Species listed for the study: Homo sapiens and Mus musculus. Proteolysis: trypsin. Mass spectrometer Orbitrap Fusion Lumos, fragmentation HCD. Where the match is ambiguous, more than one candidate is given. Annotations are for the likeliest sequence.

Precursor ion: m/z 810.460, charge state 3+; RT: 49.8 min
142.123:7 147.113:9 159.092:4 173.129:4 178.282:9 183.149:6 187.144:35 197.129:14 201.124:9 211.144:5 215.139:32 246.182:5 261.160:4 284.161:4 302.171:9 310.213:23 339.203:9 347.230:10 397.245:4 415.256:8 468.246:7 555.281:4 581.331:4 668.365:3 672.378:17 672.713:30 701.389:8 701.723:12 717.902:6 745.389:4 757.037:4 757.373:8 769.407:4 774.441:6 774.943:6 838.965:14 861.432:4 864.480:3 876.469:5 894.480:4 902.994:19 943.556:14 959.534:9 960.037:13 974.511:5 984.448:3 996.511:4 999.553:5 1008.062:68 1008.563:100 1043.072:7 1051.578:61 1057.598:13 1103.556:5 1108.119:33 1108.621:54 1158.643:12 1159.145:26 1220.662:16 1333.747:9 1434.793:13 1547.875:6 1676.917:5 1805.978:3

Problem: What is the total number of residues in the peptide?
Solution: Number of residues: 21.

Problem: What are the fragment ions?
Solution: y1+ (147.113); int IS-CO (173.129); int PL-CO (183.149); a2+ (187.144); b2-H2O+ (197.129); int IS (201.124); int PL (211.144); b2+ (215.139); y2+ (246.182); int TIS-H2O (284.161); int TIS (302.171); b3-H2O+ (310.213); int PLQ (339.203); y3+ (347.230); b4-H2O+ (397.245); b4+ (415.256); int PLQE (468.246); int PLQEL (581.331); y18+++ (701.389); y18+++ isotope (701.723); y12++ (717.902); y13++ (774.441); y13++ isotope (774.943); y14++ (838.965); b8-H2O+ (864.480); y15-NH3++ (894.480); y15++ (902.994); y8+ (943.556); y16++ (959.534); y16++ isotope (960.037); y17-NH3++ (999.553); y17++ (1008.062); y17++ isotope (1008.563); y18-NH3++ (1043.072); y18++ (1051.578); y9+ (1057.598); y19++ (1108.119); y19++ isotope (1108.621); y20++ (1158.643); y20++ isotope (1159.145); y10+ (1220.662); y11+ (1333.747); y12+ (1434.793); y13+ (1547.875); y14+ (1676.917)

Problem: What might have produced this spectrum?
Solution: ITISPLQELTLYNPERTITVK, 99%